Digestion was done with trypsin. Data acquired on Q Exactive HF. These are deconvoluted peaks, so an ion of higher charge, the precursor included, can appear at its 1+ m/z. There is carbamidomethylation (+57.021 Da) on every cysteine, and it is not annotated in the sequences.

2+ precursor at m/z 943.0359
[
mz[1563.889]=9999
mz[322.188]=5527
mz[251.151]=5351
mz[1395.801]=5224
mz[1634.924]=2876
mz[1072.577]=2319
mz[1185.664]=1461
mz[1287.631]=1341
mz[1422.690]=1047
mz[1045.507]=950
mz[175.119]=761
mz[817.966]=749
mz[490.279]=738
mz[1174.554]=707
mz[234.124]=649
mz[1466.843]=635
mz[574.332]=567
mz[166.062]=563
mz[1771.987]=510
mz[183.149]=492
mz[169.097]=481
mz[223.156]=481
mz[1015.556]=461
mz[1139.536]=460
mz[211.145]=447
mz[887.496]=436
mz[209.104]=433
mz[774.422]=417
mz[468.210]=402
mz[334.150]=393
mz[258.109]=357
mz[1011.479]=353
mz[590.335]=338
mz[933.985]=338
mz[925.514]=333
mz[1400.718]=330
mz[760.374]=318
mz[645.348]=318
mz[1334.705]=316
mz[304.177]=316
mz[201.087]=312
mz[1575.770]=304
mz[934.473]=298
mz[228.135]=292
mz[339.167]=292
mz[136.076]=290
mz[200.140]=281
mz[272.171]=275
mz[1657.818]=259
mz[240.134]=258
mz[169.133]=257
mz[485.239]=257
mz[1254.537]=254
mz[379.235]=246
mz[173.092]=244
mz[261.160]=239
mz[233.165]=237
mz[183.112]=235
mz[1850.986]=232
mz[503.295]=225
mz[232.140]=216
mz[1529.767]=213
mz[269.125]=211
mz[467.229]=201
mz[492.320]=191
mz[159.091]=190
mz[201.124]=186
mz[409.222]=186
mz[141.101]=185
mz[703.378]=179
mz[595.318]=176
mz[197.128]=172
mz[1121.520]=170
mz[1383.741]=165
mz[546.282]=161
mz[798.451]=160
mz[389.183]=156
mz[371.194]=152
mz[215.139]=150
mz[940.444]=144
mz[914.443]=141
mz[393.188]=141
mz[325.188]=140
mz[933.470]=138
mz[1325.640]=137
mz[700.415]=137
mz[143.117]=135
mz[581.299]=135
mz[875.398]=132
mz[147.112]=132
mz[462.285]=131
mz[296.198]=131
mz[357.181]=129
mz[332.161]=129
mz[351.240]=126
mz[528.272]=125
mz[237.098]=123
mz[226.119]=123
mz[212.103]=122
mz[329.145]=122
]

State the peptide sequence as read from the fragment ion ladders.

For precursor m/z 943.0359 and charge 2+: neutral mass 1884.057 Da.

y series, C-terminal end first, starting from the mass of water plus a proton (19.018):
y1 175.119: +156.101 = R
y2 232.140: +57.021 = G
y ion 503.295: +271.155 = an unassigned stretch
y ion 574.332: +71.037 = A
y ion 703.378: +129.046 = E
y ion 887.496: +184.118 = a gap, perhaps A + L/I
y ion 1015.556: +128.060 = Q
y ion 1072.577: +57.021 = G
y ion 1185.664: +113.087 = L/I
y ion 1395.801: +210.137 = a gap, perhaps L/I + P
y ion 1466.843: +71.042 = A
y ion 1563.889: +97.046 = P
y ion 1634.924: +71.035 = A
y ion 1771.987: +137.063 = H
Last y ion to MH+: 113.08 = L/I

Starting from a proton (1.007), the b series reads from the N-terminus:
b2 251.151: +250.144 = a gap, perhaps H + L/I
b3 322.188: +71.037 = A
b5 490.279: +168.091 = a gap, perhaps A + P
b7 700.415: +210.136 = a gap, perhaps L/I + P

Putting the steps together: LHAPA{210.136}LGQ{184.118}EA{271.155}GR. This is not a full sequence. Read L as L or I.

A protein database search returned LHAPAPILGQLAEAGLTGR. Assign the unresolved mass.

Gap 210.136 -> PI (210.137)
Gap 184.118 -> LA (184.121)
Gap 271.155 -> GLT (271.153)
Total: 1884.058 Da calculated, 1884.057 Da from the precursor.

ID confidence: 0.99
Ions assigned: {"y16": 1563.889, "b3": 322.188, "b2": 251.151, "y14": 1395.801, "y17": 1634.924, "y11": 1072.577, "y12": 1185.664, "y1": 175.119, "y17++": 817.966, "b5": 490.279, "y15": 1466.843, "y6": 574.332, "y18": 1771.987, "int(PI-CO)": 183.149, "int(AP)": 169.097, "a2": 223.156, "y10": 1015.556, "int(PI)": 211.145, "y9": 887.496, "int(HA)": 209.104, "int(EAG)": 258.109, "b3-H2O": 304.177, "int(AE)": 201.087, "int(APA)": 240.134, "int(PAPI)": 379.235, "int(AE-CO)": 173.092, "y5": 503.295, "y2": 232.140, "int(PAPIL)": 492.320, "int(AP-CO)": 141.101, "y7": 703.378, "int(LT-H2O)": 197.128, "int(EAGL)": 371.194, "int(LT)": 215.139, "b7": 700.415, "a5": 462.285, "int(AEAG)": 329.145}